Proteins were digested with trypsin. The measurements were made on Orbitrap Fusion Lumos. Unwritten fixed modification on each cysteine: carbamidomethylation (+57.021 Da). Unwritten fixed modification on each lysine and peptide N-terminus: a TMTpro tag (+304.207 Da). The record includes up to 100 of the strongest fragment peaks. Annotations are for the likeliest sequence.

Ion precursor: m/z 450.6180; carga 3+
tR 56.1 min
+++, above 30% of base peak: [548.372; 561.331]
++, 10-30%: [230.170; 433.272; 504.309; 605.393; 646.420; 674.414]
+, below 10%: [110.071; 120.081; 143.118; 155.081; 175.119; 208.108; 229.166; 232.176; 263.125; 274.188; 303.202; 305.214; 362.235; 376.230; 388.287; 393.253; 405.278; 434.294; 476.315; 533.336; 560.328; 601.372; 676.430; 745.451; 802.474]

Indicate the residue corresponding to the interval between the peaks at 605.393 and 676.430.
Between the peaks lies a gap of 71.037, matching alanine (A), for which the residue mass is 71.037.

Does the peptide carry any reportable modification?
The answer is no.

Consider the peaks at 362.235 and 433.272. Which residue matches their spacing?
Here the gap is 71.037, a match for alanine (A) with its residue mass of 71.037.

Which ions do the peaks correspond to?
155.08 internal GP
303.20 y3(2+)
305.21 intact tag
362.24 b1
405.28 a2
433.27 b2
434.29 y1-NH3
476.32 a3
504.31 b3
533.34 a4
548.37 y2
561.33 b4
605.39 y3
646.42 a5
674.41 b5
676.43 y4
745.45 b6
802.47 b7

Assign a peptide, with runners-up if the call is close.
* GAAGIAGPK (99%)

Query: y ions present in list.
y2, y3 and y4.

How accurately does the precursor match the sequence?
Referenced to the computed m/z of 450.6181, the error is -0.2 ppm.